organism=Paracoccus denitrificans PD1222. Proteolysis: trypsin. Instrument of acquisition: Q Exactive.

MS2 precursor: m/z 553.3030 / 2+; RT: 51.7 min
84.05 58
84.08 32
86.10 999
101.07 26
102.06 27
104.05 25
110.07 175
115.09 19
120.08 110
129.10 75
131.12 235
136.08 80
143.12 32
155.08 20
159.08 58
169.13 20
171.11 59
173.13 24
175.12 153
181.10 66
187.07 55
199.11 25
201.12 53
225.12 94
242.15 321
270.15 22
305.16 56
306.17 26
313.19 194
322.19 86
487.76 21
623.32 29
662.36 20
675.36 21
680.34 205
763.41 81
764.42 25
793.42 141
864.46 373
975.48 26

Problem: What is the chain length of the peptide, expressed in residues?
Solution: 10 residues in total.

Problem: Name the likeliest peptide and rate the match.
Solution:
* LQALGATEFR: confident

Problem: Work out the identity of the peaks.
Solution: 84.05 imm E-H2O, 86.10 imm L/I, 101.07 imm Q, 102.06 imm E, 120.08 imm F, 143.12 int(LG-CO), 171.11 int(LG), 175.12 y(1), 225.12 b(2)-NH3, 242.15 b(2), 305.16 y(2)-NH3, 313.19 b(3), 322.19 y(2), 487.76 y(9)-H2O++, 680.34 y(6), 793.42 y(7), 864.46 y(8)

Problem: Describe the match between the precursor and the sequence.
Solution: The calculated m/z is 553.3037, so the error is -1.2 ppm.